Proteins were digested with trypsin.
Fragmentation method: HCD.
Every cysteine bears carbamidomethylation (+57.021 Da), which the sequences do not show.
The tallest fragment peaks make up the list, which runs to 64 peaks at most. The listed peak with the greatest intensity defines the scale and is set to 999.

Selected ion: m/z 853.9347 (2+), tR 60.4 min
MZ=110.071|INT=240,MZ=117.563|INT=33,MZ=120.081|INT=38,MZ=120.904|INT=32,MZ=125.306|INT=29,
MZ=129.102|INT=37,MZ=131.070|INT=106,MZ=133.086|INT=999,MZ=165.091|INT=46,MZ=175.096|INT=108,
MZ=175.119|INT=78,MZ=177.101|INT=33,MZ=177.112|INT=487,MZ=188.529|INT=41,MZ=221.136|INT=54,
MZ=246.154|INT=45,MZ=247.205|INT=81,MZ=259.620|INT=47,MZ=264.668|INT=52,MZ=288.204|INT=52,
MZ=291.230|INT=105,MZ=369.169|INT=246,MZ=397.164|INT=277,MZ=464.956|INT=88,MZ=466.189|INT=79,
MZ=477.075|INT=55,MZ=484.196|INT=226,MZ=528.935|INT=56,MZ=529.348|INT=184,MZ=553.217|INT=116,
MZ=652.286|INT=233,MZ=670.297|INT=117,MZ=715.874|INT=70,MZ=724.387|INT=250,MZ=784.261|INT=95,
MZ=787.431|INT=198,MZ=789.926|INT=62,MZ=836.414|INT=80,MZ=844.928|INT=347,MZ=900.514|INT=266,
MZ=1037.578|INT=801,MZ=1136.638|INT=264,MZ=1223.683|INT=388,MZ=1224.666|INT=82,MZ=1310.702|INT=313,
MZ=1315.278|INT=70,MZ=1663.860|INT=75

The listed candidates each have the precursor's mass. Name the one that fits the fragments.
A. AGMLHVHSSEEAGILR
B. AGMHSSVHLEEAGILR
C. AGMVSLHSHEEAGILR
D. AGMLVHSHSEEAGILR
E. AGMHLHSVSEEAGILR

Result: B, AGMHSSVHLEEAGILR.

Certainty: very strong
Peaks accounted for:
* 110.071 = imm(H)
* 175.119 = y1
* 288.204 = y2
* 369.169 = a4
* 397.164 = b4
* 466.189 = b5-H2O
* 484.196 = b5
* 529.348 = y5
* 553.217 = b6-H2O
* 652.286 = b7-H2O
* 670.297 = b7
* 715.874 = y13-NH3(2+)
* 724.387 = y13(2+)
* 787.431 = y7
* 844.928 = precursor-H2O(2+)
* 900.514 = y8
* 1037.578 = y9
* 1136.638 = y10
* 1223.683 = y11
* 1310.702 = y12